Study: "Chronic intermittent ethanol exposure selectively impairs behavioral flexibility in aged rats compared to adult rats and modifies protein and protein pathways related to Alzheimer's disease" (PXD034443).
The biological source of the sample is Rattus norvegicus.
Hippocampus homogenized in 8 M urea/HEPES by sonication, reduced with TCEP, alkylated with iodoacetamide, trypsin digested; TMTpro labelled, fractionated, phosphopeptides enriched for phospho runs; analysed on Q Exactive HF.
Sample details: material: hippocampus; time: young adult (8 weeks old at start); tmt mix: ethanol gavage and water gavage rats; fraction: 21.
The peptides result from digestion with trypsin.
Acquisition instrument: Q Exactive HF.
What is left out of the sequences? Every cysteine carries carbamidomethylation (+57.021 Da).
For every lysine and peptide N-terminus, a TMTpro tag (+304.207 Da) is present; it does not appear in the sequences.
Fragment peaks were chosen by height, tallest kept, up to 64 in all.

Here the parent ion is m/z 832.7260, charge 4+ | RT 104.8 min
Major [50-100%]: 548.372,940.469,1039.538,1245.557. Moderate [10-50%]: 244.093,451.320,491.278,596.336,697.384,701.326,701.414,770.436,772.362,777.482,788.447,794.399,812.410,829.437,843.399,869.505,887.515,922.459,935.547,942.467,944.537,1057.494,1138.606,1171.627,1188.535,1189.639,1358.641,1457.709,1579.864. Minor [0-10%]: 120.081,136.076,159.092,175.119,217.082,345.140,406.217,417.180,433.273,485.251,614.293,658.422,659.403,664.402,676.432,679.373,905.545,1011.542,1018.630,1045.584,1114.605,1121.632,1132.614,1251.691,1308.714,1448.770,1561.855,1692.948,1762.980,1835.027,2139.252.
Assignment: GEPLSVGTSGPPTLLAALQLWGTTQPK
Confidence: 99%
PTMs: only the fixed ones; Formula: C139[13C]14H249N33[15N]4O44; Intensity explained: 31%; Bonds covered: 14 of 26; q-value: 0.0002; From protein: Disco-interacting protein 2 homolog A (Dip2a, F1LZ43); Residues: 312-338; Organism: Rattus norvegicus; Order not shown by the fragments: G1-E2, P3-L4, P11-L20, G22-T23
Peak annotations:
| m/z | ion |
|---|---|
| 451.320 | y1 |
| 548.372 | y2 |
| 676.432 | y3 |
| 777.482 | y4 |
| 935.547 | y6 |
| 1121.632 | y7 |
| 2139.252 | y17 |
| 491.278 | b2 |
| 701.414 | b4 |
| 788.447 | b5 |
| 887.515 | b6 |
| 944.537 | b7 |
| 1045.584 | b8 |
| 1132.614 | b9 |
| 1189.639 | b10 |
| 658.422 | y3-H2O |
| 659.403 | y3-NH3 |
| 770.436 | b5-H2O |
| 869.505 | b6-H2O |
| 1114.605 | b9-H2O |
| 1171.627 | b10-H2O |
| 1579.864 | b14-H2O |
| 1692.948 | b15-H2O |
| 1835.027 | b17-H2O |
| 159.092 | W immonium |
Likely interfering peptide: AGYTDQVVIGMDVAASEFYR [z=3] - y1 175.119, b2 433.273, y3 485.251, b3 596.336, y4 614.293, b4 697.384, y5 701.326, y6 772.362, b5 812.410, y7 843.399, b6 940.469, y8 942.467, b7 1039.538, y9 1057.494, b8 1138.606, y10 1188.535, y11 1245.557, b9 1251.691, b10 1308.714, y12 1358.641, y13 1457.709